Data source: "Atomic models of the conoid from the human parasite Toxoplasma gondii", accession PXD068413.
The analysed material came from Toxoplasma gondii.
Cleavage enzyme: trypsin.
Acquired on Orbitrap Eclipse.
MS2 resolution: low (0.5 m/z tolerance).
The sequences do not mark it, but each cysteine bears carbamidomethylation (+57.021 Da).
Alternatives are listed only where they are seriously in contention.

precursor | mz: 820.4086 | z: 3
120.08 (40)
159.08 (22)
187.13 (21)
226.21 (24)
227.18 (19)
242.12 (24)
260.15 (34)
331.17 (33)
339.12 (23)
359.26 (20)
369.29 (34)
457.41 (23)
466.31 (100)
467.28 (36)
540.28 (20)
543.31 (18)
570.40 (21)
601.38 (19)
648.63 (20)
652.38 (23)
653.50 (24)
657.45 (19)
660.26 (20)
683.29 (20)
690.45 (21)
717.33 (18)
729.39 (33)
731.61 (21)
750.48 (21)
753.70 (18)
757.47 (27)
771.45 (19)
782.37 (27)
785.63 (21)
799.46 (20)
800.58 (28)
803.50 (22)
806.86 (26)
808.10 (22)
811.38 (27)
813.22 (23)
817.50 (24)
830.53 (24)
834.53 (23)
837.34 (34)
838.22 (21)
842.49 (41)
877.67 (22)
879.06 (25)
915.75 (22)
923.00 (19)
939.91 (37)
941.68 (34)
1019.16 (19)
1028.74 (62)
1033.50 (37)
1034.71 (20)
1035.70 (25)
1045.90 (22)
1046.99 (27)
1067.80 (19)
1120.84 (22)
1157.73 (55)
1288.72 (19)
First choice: GSDVPGAIVLDM[Oxidation]PASSFFWPPPR
Est. probability: 90%
Mods: oxidation on M12
Monoisotopic mass: 2458.1991 Da
Precursor error: +2.0 ppm
Species: Toxoplasma gondii
Observed mass: 2458.204 Da
Order not shown by the fragments: G1-D3, P5-M12, P13-A14, P21-R23
Assigned peaks:
ion	m/z
y4	466.31
imm(F)	120.08
y8	1033.50
y4 isotope	467.28
b3	260.15
y3	369.29
b16^2	757.47
y6-NH3	782.37
b3-H2O	242.12
y5	652.38
b20^2	1045.90
imm(W)	159.08
y9	1120.84
b4	359.26
y6	799.46
y11	1288.72